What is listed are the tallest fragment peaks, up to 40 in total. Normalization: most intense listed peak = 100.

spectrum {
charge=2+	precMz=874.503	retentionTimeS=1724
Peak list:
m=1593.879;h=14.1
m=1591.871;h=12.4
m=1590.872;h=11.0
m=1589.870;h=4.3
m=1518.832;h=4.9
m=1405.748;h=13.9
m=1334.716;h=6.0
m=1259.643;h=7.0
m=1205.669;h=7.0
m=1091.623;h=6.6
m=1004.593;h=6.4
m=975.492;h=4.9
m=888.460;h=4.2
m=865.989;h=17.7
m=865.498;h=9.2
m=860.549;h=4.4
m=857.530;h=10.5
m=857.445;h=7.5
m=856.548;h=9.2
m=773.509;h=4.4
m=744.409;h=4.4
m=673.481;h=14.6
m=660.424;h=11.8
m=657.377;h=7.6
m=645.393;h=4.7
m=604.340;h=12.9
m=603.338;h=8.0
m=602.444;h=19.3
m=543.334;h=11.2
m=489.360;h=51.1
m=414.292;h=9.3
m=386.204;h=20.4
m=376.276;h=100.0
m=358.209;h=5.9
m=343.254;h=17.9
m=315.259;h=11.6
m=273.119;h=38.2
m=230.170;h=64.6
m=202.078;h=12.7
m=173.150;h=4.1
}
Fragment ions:
y1 376.28
y2 489.36
y4 660.42
y5 773.51
y8 1004.59
y9 1091.62
y10 1205.67
y10++ 603.34
y11 1334.72
y12 1405.75
b1 343.25
b2 414.29
b3 543.33
b4 657.38
b5 744.41
b7 888.46
b8 975.49
b11 1259.64
a1 315.26
parent-H2O++ 865.50
parent-NH3++ 865.99
cleaved tag 230.17
Suggested sequence: [+229.1629]-IAENSGSSLGNLK[+229.1629]
Probability: 99%
Matched intensity: 65%
Backbone bonds with an ion: 10 of 12
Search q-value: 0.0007
Precursor neutral mass: 1746.991 Da

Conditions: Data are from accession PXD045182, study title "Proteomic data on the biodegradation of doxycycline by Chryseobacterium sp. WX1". The sample was prepared from Chryseobacterium sp. P567. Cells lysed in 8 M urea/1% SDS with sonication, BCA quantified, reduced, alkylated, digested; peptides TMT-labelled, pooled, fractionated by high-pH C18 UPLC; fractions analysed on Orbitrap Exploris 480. Experimental condition: strain: WX1; material: cells; time: 24 h; medium: doxycycline degradation medium. Peptides were produced with trypsin as the protease. Fragmentation by HCD; spectra measured on Orbitrap Exploris 480.